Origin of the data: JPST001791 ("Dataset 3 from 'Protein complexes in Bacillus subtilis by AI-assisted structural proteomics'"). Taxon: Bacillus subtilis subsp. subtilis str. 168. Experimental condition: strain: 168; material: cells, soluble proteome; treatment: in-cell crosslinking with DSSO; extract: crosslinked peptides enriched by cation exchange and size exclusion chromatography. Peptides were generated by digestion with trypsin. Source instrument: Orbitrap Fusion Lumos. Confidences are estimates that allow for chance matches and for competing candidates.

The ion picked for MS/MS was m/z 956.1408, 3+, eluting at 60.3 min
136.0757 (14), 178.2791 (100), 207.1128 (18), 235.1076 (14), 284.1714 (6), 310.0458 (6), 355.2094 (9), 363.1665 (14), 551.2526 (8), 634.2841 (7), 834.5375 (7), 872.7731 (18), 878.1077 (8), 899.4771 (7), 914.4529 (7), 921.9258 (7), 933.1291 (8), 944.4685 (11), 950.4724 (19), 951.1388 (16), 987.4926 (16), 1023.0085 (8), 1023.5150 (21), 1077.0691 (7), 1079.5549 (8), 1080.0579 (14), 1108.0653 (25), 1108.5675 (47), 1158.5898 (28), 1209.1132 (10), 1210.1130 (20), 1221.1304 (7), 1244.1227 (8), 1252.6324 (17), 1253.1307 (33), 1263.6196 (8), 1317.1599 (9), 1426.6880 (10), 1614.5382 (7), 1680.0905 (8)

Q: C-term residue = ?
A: Lysine, symbol K.

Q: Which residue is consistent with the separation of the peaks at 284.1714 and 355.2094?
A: gap=71.0380; residue=alanine (A); residue mass=71.0371

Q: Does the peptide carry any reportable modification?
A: Yes, as follows: oxidation on M20.

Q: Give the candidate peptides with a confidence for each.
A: AYQSTTGIAGYTLLYNSYGM(ox)QLVAHK
Certainty: near certain, 99%
Competing matches: none found

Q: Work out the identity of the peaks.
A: 136.0757 imm. Y, 207.1128 a(2), 235.1076 b(2), 284.1714 y(2), 355.2094 y(3), 363.1665 b(3), 551.2526 b(5), 634.2841 b(6)-18, 878.1077 y(24)^3, 899.4771 y(8), 987.4926 y(17)^2, 1023.0085 y(18)^2, 1079.5549 y(19)^2, 1080.0579 y(19)^2 isotope, 1108.0653 y(20)^2, 1108.5675 y(20)^2 isotope, 1158.5898 y(21)^2, 1209.1132 y(22)^2, 1244.1227 y(23)-17^2, 1252.6324 y(23)^2, 1253.1307 y(23)^2 isotope, 1263.6196 y(11), 1426.6880 y(12)